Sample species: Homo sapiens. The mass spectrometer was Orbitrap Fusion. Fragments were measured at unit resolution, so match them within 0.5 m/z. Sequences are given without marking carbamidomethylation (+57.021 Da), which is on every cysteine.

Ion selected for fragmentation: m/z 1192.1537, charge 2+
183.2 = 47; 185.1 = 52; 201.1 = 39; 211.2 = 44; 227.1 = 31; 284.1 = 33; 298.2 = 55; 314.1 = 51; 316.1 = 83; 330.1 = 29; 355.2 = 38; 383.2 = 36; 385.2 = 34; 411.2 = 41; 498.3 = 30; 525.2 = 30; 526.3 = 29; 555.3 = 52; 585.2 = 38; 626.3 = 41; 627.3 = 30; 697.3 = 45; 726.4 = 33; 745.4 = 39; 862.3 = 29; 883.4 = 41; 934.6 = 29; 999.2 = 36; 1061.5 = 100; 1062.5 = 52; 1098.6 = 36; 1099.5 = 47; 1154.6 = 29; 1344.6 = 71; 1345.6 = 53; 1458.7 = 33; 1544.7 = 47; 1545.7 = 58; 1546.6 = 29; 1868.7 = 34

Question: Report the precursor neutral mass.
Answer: 2382.293 Da = 2 × (m/z − 1.00728).

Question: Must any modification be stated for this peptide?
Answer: Yes, record a heavy SILAC label on K22.

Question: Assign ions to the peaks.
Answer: 284.1 (y2); 355.2 (y3); 555.3 (y5); 626.3 (y6); 697.3 (y7); 883.4 (y8); 1344.6 (y12); 1544.7 (y14); 934.6 (y17^2); 316.1 (b3); 726.4 (b7); 185.1 (b2-H2O); 298.2 (b3-H2O); 411.2 (b4-H2O); 498.3 (b5-H2O); 585.2 (a6); 1345.6 (y12 isotope)

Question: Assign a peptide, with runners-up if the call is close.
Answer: SDLLSPLLSLGQYLWAASLAEK(+8.01) (prob. 0.99)

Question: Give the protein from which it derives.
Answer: Nuclear pore complex protein Nup133 (NUP133, Q8WUM0), residues 844 to 865.